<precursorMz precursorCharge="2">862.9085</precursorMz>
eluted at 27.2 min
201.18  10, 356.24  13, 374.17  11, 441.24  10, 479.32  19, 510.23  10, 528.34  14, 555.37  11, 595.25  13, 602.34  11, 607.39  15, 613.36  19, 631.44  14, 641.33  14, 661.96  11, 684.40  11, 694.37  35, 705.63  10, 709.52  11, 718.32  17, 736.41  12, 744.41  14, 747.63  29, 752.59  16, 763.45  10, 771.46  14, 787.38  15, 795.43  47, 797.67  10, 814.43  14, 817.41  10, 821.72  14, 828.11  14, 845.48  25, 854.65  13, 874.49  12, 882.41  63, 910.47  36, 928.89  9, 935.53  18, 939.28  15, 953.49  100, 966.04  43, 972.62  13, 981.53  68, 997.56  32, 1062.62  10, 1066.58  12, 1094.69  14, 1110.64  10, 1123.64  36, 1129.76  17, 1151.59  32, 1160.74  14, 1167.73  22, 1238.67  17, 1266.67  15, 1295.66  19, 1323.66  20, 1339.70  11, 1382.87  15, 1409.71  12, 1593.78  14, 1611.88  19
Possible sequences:
1. IAGGSGDGIDSTSQNFAK - 99%
Modified residues: none
Formula: C71H113N21O29
Calculated mass: 1723.8013 Da
Share of listed intensity explained: 25%
Cleavages seen: 10 of 17
Labelled peaks:
882.41: y8
795.43: y7
694.37: y6
997.56: y9
1167.73: y11
479.32: y4
1611.88: y17
607.39: y5
1593.78: y17-H2O
1409.71: y14-NH3
1339.70: y13
1110.64: y10
201.18: y2-NH3

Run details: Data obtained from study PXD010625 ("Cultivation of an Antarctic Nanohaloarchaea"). Cleavage enzyme: trypsin. Tandem mass spectra were obtained on Orbitrap Fusion Lumos. The fragment scans are low resolution (about ±0.5 m/z).